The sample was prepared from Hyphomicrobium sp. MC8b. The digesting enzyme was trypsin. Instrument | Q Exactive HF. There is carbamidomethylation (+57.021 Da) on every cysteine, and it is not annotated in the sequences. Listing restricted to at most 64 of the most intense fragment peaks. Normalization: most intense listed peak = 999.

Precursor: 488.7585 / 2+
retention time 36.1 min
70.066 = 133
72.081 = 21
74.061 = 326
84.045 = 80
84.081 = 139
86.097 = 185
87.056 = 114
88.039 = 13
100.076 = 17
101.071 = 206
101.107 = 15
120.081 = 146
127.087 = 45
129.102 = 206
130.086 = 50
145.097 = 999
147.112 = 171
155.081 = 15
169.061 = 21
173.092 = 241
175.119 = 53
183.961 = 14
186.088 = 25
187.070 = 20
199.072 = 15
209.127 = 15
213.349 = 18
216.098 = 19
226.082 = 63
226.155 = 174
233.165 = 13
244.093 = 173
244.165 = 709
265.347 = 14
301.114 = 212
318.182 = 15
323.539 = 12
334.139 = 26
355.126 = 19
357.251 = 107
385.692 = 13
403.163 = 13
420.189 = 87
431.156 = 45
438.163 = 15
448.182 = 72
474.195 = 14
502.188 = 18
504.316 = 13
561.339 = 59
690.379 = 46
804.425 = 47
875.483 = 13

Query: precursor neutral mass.
975.502 Da, from (m/z − 1.00728) × 2.

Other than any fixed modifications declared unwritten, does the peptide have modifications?
No, nothing to report.

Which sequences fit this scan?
{"TANEGFLPK": 0.99}

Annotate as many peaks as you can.
147.112 = y1+, 244.165 = y2+, 357.251 = y3+, 504.316 = y4+, 561.339 = y5+, 690.379 = y6+, 804.425 = y7+, 173.092 = b2+, 129.102 = y1-H2O+, 130.086 = y1-NH3+, 226.155 = y2-H2O+, 155.081 = b2-H2O+, 74.061 = a1+, 145.097 = a2+, 169.061 = int(EG-H2O), 186.088 = int(AN), 187.070 = int(EG), 216.098 = int(NE-CO), 226.082 = int(NE-H2O), 244.093 = int(NE), 301.114 = int(NEG), 318.182 = int(GFL), 334.139 = int(EGF), 448.182 = int(NEGF), 70.066 = imm. P, 84.045 = imm. E-H2O, 84.081 = imm. K-NH3, 86.097 = imm. L/I, 87.056 = imm. N, 101.107 = imm. K, 120.081 = imm. F

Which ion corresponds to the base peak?
It is a2+ at m/z 145.097: the first 2 residues (TA), charge 1+, minus CO.

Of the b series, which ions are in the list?
b2.

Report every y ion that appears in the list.
y1, y2, y3, y4, y5, y6 and y7.